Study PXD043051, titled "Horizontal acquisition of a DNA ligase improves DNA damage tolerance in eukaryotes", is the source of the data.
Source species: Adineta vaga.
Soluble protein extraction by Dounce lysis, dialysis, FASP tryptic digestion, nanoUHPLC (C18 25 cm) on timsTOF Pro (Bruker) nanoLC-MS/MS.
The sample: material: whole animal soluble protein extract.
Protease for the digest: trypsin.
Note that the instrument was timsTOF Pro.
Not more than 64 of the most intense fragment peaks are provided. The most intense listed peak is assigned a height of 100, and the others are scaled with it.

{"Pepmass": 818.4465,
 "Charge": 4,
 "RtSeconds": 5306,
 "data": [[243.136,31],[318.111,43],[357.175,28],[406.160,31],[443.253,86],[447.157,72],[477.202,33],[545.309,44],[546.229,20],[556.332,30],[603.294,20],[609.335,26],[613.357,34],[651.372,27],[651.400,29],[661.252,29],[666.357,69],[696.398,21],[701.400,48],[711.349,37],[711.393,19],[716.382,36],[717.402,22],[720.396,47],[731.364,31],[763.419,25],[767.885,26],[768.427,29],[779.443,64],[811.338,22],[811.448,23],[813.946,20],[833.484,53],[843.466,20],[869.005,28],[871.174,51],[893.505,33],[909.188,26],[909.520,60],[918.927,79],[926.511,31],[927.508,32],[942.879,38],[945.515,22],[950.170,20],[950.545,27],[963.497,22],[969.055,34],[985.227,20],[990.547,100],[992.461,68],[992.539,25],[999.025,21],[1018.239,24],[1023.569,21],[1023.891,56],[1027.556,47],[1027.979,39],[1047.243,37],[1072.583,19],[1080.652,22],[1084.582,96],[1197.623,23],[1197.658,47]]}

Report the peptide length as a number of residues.
Residues: 29.

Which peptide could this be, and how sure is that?
* MADEVDLGRPLHSLVIVGQLHPLEIDYLK (very strong, 99%)

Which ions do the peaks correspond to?
318.111: b3
447.157: b4
546.229: b5
651.372: y5
661.252: b6
711.349: b13^2
731.364: int. PLEIDY
767.885: b14^2
813.946: parent-18^4
869.005: y15^2
893.505: y7
909.188: y24^3
909.520: y24^3 iso1
950.170: b26^3
969.055: y17^2
985.227: y26^3
990.547: y8
1023.569: y27^3
1047.243: y28^3
1072.583: b20^2

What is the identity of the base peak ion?
At m/z 990.547: y8, corresponding to the last 8 residues (PLEIDYLK), charge 1+.